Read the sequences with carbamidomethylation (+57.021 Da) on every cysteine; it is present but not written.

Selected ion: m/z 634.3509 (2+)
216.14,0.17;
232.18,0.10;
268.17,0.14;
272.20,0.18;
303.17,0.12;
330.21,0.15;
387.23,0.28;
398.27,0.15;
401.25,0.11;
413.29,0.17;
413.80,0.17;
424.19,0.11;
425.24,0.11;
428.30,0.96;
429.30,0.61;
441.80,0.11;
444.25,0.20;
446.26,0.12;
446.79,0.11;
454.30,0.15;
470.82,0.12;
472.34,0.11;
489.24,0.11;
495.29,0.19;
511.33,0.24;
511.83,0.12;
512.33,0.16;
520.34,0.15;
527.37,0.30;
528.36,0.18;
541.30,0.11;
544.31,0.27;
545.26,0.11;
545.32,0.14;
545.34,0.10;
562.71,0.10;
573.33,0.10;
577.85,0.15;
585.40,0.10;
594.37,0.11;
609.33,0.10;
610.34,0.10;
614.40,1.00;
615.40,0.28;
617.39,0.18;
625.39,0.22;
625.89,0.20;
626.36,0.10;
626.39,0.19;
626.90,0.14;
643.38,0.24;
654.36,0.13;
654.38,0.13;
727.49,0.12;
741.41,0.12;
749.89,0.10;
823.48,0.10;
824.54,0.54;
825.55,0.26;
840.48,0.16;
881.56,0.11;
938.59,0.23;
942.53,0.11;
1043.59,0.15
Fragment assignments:
y2: 232.18
y4: 428.30
y5: 527.37
y6: 614.40
y7: 727.49
y8: 824.54
y9: 881.56
y10: 938.59
y11++: 520.34
y12++: 577.85
b3: 330.21
b4: 387.23
b5: 444.25
b6: 541.30
b7: 654.38
b8: 741.41
b9: 840.48
parent-H2O++: 625.39
y6 isotope: 615.40
y8 isotope: 825.55
Best match: LDTGGPISVPVGR, confident, 99%
Molecular formula: C55H94N16O18 | Calculated mass: 1266.6932 Da | Precursor mass error: -4.7 ppm | Matched intensity: 46% | Bonds covered: 10 of 12 | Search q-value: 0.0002 | Protein: ATP synthase subunit beta, mitochondrial (ATP2, P00830) | Organism: Saccharomyces cerevisiae

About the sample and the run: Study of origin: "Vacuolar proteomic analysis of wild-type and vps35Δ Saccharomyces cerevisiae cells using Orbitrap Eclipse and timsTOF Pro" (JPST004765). The biological material was derived from Saccharomyces cerevisiae. Sample conditions: strain: BY4741; material: isolated vacuoles; genotype: wild type; time: stationary phase. Enzyme used for proteolysis: trypsin. MS2 resolution: low (0.5 m/z tolerance).